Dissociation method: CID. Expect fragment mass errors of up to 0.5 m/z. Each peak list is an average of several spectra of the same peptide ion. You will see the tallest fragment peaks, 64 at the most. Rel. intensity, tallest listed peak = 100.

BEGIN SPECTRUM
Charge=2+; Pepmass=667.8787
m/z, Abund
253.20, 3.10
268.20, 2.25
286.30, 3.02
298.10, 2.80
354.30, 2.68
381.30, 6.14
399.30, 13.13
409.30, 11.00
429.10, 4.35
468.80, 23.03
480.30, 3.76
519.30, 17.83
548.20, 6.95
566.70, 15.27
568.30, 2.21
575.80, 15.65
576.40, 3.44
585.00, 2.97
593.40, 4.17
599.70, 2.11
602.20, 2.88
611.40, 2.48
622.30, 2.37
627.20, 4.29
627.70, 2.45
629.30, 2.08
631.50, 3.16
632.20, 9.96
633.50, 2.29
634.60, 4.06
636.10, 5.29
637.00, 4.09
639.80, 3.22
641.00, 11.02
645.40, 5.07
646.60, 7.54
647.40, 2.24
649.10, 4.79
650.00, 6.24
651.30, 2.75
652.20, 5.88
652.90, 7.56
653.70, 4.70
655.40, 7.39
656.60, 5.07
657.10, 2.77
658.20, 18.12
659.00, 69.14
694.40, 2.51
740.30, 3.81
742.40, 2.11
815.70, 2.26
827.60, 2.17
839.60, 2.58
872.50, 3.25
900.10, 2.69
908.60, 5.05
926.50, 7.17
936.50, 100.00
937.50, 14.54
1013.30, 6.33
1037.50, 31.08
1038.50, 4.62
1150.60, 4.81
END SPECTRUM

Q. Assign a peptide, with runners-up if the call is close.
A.
1) LALTPVM[Oxidation]IASFR [99%]

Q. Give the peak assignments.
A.
409.30 y3+ +SFR
480.30 y4+ +A
593.40 y5+ +I
740.30 y6+ +M[Oxidation]
936.50 y8+ +PV
468.80 y8++
1037.50 y9+ +T
519.30 y9++
1150.60 y10+ +L
575.80 y10++
298.10 b3+ +LAL
399.30 b4+ +T
742.40 b7+ +PVM[Oxidation]
926.50 b9+ +IA
566.70 y10-H2O++
381.30 b4-H2O+
908.60 b9-H2O+
659.00 p-H2O++
937.50 y8+ isotope
1038.50 y9+ isotope